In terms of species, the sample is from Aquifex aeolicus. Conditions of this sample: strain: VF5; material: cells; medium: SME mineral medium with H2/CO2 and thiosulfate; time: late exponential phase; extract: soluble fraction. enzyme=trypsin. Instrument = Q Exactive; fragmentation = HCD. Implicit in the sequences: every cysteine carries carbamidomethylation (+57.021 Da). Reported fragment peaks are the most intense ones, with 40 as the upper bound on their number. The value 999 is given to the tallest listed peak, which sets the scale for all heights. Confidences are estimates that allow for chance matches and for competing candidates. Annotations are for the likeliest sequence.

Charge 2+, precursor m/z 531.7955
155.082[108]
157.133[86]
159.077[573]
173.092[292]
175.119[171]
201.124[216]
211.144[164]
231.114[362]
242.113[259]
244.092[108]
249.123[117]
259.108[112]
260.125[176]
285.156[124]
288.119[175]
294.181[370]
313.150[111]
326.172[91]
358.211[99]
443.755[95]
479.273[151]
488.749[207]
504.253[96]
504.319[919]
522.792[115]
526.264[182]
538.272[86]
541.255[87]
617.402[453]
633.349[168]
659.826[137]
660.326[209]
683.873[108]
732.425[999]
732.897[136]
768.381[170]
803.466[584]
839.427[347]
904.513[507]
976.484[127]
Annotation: {"155.08": "internal AT-H2O", "159.08": "b2", "173.09": "internal AT", "211.14": "internal LP", "242.11": "b3-H2O", "260.13": "b3", "288.12": "internal TAD", "294.18": "y2", "313.15": "b4-H2O", "326.17": "internal DLP", "358.21": "internal PLF", "443.76": "y8-H2O^2+", "479.27": "y9-H2O^2+", "504.32": "y4", "522.79": "precursor-H2O^2+", "617.40": "y5", "732.43": "y6", "803.47": "y7", "904.51": "y8"}
Top hit: SATADLPLFK
Conf.: 99%
Competing matches: none in contention
Theoretical neutral mass: 1061.5757 Da | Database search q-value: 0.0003 | Observed mass: 1061.576 Da | Order not shown by the fragments: S1-A2, P7-L8, F9-K10